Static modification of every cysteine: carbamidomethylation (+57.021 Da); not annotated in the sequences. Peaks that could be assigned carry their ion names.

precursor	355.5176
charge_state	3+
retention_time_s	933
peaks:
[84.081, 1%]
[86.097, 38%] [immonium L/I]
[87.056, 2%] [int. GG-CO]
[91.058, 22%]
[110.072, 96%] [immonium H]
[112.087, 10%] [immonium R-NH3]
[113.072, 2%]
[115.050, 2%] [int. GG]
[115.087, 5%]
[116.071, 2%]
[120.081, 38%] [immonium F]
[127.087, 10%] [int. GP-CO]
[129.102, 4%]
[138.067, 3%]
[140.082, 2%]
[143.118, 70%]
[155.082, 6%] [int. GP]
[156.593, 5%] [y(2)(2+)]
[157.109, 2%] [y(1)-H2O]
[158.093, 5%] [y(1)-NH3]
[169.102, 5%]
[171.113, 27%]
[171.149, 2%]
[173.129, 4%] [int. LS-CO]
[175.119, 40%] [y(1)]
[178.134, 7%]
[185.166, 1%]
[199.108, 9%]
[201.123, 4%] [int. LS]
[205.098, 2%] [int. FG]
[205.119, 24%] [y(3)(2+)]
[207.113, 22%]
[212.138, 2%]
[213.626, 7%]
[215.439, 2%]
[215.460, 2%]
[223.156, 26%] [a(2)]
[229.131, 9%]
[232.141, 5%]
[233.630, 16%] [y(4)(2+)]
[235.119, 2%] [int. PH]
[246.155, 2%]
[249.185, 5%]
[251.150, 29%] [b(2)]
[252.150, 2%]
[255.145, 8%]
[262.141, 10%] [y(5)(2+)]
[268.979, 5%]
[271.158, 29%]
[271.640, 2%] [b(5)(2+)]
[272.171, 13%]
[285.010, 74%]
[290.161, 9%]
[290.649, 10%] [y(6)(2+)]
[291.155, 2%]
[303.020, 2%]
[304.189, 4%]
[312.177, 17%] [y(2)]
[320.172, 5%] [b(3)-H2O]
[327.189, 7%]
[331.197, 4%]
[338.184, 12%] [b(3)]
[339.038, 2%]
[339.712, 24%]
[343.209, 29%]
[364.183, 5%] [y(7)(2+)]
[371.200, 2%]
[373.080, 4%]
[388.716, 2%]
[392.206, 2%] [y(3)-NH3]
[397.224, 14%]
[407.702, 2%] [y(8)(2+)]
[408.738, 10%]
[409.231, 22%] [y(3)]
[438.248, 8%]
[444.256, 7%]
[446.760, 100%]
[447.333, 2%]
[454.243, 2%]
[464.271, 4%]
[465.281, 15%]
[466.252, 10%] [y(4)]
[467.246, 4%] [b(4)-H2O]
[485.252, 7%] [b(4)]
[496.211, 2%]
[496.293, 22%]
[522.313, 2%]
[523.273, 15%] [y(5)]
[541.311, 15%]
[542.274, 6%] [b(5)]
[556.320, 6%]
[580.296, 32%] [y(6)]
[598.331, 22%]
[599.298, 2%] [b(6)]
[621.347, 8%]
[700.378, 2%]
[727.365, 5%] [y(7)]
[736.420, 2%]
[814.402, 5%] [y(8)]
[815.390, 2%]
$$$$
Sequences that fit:
1) HLSFGGGPHR, probability 0.99
PTMs: none; Molecular formula: C47H69N17O12; Bonds covered: 8 of 9; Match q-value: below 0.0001; Protein: Cytochrome P450 (FRAAL4113, Q0RIB5); Residues: 330-339; Protein's organism: Frankia alni; Observed mass: 1063.531 Da

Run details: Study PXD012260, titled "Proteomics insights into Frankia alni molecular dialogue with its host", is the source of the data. The sample comes from Frankia alni ACN14a. Sample details: strain: ACN14a. The sample was digested using trypsin. Mass spectrometer: Q Exactive.